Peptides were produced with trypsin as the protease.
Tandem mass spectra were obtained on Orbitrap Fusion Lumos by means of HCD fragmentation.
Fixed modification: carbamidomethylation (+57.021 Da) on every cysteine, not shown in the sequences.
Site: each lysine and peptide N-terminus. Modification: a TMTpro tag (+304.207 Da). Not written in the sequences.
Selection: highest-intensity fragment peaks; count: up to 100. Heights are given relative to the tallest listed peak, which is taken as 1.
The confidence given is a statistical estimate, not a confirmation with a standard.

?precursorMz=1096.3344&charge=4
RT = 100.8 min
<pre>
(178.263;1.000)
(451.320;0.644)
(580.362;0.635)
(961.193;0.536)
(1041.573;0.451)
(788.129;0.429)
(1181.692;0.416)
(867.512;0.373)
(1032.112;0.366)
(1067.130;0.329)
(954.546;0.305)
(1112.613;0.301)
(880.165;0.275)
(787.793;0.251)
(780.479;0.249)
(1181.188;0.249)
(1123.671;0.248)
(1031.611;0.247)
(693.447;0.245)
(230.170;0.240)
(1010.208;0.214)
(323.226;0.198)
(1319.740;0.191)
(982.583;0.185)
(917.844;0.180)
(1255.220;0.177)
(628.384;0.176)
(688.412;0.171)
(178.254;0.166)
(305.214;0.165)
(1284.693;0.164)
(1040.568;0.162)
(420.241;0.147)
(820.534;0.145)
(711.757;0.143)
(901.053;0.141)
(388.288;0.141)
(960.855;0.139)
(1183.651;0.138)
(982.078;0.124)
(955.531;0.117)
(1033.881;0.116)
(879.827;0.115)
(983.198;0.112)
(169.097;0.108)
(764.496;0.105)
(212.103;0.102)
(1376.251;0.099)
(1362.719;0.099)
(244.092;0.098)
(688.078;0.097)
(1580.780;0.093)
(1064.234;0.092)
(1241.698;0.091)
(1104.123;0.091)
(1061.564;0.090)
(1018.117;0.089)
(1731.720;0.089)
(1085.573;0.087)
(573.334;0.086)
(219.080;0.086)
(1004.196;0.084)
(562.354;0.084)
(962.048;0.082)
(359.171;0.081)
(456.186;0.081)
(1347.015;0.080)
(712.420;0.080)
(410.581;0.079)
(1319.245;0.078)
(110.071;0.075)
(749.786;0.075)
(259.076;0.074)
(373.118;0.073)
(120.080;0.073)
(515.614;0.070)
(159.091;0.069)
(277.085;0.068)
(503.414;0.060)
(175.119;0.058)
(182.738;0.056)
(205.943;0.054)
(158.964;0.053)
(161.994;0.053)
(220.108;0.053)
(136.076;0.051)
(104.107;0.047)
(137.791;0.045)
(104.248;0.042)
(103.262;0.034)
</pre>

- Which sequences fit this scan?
  DIKEKLCYVALDFENEM(+15.99)ATAASSSSLEK 0.99

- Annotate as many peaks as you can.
  120.080,imm F
136.076,imm Y
219.080,int M(+15.99)A
244.092,int EN
259.076,int EM(+15.99)-18
277.085,int EM(+15.99)
305.214,whole tag
420.241,b1
451.320,y1
562.354,y2-18
580.362,y2
688.078,b9(3+)
688.412,b9(3+) M+1
693.447,y3
711.757,b10(3+)
780.479,y4
787.793,b12(3+)
788.129,b12(3+) M+1
820.534,b6(2+)
867.512,y5
879.827,b14(3+)
880.165,b14(3+) M+1
917.844,b15(3+)
954.546,y6
960.855,b16(3+)
982.078,b8(2+)
982.583,b8(2+) M+1
1031.611,b9(2+)
1032.112,b9(2+) M+1
1041.573,y7
1067.130,b10(2+)
1112.613,y8
1123.671,b11(2+)
1181.188,b12(2+)
1181.692,b12(2+) M+1
1183.651,y9
1284.693,y10
1319.245,b14(2+)
1319.740,b14(2+) M+1
1376.251,b15(2+)

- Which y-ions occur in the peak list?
  y1, y2, y3, y4, y5, y6, y7, y8, y9 and y10.

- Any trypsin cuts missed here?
  missed=2; after K3 and K5.